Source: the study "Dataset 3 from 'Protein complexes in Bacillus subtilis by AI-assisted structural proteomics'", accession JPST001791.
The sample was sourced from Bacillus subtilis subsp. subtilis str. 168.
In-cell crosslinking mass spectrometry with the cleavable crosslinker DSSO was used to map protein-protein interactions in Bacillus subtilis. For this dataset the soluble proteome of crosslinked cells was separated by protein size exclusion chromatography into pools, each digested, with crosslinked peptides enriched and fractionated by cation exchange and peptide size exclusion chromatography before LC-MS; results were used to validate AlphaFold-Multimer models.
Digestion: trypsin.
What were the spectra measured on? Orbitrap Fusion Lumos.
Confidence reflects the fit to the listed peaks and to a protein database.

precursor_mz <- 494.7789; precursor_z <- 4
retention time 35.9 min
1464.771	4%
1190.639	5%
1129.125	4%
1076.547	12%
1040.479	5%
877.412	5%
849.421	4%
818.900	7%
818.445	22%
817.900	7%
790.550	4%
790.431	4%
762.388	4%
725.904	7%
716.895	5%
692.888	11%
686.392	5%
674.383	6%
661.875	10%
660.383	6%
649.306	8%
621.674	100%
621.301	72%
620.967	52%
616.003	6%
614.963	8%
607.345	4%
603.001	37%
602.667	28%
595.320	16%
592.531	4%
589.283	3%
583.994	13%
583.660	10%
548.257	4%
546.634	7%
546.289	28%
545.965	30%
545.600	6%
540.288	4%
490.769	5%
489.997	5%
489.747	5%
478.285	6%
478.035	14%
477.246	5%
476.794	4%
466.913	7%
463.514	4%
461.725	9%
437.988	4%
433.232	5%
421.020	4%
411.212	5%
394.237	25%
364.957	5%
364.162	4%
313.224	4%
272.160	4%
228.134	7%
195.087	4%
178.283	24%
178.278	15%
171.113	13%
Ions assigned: 171.113 b2+ | 195.087 GH internal | 228.134 b3+ | 394.237 y7++ | 545.965 y15+++ | 546.289 y5+ | 583.660 y16+++ | 583.994 y16+++ M+1 | 595.320 b12++ | 602.667 y17+++ | 603.001 y17+++ M+1 | 621.674 y18+++ | 661.875 y12++ | 674.383 y6+ | 716.895 y13-H2O++ | 725.904 y13++ | 818.445 y15++
Interpretation: IGGLGQQGHLLDIKPSNTK
Assignment confidence: confident, 99%
Alternative assignments: none
Modifications: none
Formula: C86H146N26O27
Calculated monoisotopic mass: 1975.0851 Da
Error: +0.7 ppm
Share of listed intensity explained: 47%
Bond coverage: 9 of 18
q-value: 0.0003
Residues whose order the peaks leave open: G5-Q6, G8-D12, P15-K19